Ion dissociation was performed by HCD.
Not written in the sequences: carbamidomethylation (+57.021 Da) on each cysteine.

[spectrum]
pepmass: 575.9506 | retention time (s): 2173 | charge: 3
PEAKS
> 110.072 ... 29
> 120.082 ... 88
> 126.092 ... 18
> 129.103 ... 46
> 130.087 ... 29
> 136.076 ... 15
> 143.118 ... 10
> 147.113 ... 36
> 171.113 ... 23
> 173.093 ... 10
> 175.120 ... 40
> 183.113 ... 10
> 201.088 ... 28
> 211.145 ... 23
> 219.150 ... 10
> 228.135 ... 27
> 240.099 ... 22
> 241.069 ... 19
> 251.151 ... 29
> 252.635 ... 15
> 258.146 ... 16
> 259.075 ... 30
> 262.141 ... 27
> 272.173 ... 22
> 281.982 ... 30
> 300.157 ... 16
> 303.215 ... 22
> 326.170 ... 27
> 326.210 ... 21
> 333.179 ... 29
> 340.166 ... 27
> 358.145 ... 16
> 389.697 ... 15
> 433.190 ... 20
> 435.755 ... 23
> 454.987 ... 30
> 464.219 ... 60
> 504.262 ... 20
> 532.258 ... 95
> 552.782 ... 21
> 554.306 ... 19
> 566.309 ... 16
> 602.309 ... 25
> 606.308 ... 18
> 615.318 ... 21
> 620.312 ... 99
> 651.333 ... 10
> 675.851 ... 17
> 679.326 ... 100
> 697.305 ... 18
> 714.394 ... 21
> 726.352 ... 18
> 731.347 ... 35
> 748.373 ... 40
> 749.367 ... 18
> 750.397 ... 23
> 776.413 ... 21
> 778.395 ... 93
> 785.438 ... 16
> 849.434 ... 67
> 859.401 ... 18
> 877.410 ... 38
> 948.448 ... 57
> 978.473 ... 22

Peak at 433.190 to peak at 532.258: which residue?
The spacing comes out at 99.068. That corresponds to valine (V), residue mass 99.068.

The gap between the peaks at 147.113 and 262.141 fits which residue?
The gap comes to 115.028. The residue that fits is aspartate (D), residue mass 115.027.

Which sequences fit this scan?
{"REM[Oxidation]VFVAEQGVMADK": "99%"}

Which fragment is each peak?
{"120.082": "imm F", "129.103": "y1-H2O", "130.087": "y1-NH3", "143.118": "int VA-CO", "147.113": "y1", "171.113": "int VA", "173.093": "int AE-CO", "201.088": "int AE", "262.141": "y2", "300.157": "int VAE", "333.179": "y3", "340.166": "b5++", "389.697": "b6++", "433.190": "b3", "464.219": "y4", "504.262": "a4", "532.258": "b4", "620.312": "y6", "651.333": "a5", "679.326": "b5", "714.394": "b6-CH4SO", "731.347": "y7-NH3", "748.373": "y7", "750.397": "a6", "778.395": "b6", "785.438": "b7-CH4SO", "849.434": "b7", "859.401": "y8-H2O", "877.410": "y8", "948.448": "y9", "978.473": "b8"}

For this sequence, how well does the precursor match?
theoretical_mz=575.9481; error=+4.3 ppm.

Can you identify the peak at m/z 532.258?
mz=532.258; ion=b4; description=the first 4 residues (REMV), charge 1+